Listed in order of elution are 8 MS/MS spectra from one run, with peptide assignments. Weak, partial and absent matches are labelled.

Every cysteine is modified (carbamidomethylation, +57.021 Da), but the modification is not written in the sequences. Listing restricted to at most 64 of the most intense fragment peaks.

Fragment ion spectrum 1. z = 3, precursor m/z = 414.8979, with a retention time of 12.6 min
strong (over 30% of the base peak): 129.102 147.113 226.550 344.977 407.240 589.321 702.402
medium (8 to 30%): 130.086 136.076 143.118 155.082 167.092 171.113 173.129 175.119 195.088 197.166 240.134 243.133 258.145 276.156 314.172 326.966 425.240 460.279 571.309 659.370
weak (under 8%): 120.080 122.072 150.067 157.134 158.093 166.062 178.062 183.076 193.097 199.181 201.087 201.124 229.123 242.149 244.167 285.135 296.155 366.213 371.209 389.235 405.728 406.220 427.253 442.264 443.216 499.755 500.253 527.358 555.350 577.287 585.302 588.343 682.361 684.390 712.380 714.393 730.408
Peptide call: no reliable match

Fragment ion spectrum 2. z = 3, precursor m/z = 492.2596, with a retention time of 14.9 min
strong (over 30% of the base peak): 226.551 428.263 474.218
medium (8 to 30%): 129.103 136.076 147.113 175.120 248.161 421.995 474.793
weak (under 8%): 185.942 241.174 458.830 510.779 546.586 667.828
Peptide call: no confident match

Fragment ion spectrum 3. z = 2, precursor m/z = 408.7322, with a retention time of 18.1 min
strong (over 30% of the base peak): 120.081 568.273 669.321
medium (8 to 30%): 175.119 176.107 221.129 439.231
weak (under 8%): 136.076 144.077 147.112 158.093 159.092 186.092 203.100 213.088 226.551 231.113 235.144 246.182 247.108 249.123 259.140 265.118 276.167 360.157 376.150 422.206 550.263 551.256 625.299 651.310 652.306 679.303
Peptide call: no reliable match

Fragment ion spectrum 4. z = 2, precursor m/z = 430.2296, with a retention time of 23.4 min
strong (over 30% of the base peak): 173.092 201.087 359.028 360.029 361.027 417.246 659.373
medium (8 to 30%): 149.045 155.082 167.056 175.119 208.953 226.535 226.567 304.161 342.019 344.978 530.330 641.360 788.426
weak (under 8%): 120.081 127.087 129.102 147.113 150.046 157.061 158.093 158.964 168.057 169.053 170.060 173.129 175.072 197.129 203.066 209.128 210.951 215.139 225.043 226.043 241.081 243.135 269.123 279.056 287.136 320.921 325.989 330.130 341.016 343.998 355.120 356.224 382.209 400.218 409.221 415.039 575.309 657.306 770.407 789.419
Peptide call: AEEILER (prob. 95%)
Monoisotopic mass: 858.4447 Da; Precursor mass error: -0.1 ppm; Matched intensity: 44%; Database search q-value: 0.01
Ions assigned: 158.09 y1-NH3 | 173.09 a2 | 175.12 y1 | 201.09 b2 | 215.14 internal EI-CO | 243.14 internal EI | 287.14 y2-NH3 | 304.16 y2 | 330.13 b3 | 400.22 y3-NH3 | 417.25 y3 | 530.33 y4 | 641.36 y5-H2O | 659.37 y5 | 770.41 y6-H2O

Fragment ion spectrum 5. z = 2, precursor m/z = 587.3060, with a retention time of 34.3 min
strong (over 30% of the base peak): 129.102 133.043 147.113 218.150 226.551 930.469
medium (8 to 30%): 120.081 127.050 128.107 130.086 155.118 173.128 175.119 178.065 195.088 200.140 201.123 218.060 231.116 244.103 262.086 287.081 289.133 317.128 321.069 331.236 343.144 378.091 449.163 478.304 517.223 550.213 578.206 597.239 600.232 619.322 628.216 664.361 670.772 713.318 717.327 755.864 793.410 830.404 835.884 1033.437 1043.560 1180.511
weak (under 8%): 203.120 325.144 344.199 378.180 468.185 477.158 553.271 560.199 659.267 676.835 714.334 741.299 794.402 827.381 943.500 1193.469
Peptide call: VMLIEGGANNR (prob. 70%); alternatively another sequence or form (prob. 30%)
Ions assigned: 175.12 y1 | 203.12 a2 | 231.12 b2 | 344.20 b3 | 717.33 y7 | 830.40 y8 | 943.50 y9

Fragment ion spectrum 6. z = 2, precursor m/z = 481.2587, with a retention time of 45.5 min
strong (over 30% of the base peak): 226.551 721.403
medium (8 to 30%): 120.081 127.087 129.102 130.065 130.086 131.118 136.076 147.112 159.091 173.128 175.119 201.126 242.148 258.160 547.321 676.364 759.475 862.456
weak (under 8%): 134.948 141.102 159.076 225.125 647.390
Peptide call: VWELTTGR (prob. 90%)
Monoisotopic mass: 960.5029 Da; Precursor mass error: -0.0 ppm; Matched intensity: 20%; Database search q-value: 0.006
Ions assigned: 159.09 imm W | 175.12 y1 | 258.16 a2 | 547.32 y5 | 676.36 y6 | 862.46 y7

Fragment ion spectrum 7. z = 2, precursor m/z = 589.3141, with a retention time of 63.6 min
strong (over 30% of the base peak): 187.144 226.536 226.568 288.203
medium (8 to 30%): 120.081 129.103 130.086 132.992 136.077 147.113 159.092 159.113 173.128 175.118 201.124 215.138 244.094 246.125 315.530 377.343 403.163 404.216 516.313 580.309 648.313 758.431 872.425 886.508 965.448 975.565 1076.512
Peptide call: QYQLEIDLR (prob. 95%)
Monoisotopic mass: 1176.6139 Da; Precursor mass error: -0.2 ppm; Matched intensity: 21%; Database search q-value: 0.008
Ions assigned: 136.08 imm Y | 175.12 y1 | 288.20 y2 | 403.16 b3-NH3 | 516.31 y4 | 580.31 p-H2O^2

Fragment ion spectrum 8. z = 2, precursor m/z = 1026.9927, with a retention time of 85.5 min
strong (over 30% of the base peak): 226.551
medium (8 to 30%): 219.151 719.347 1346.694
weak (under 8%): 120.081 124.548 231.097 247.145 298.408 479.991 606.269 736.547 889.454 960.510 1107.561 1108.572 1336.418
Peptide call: TEFAVNGTLNSNANNMTVR (prob. 40%); alternatively another sequence or form (prob. 60%)
Ions assigned: 120.08 imm F | 231.10 b2 | 719.35 b7

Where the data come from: Species sampled: Fomitopsis pinicola. Peptides were generated by digestion with trypsin. For these measurements the instrument was Orbitrap Exploris 480.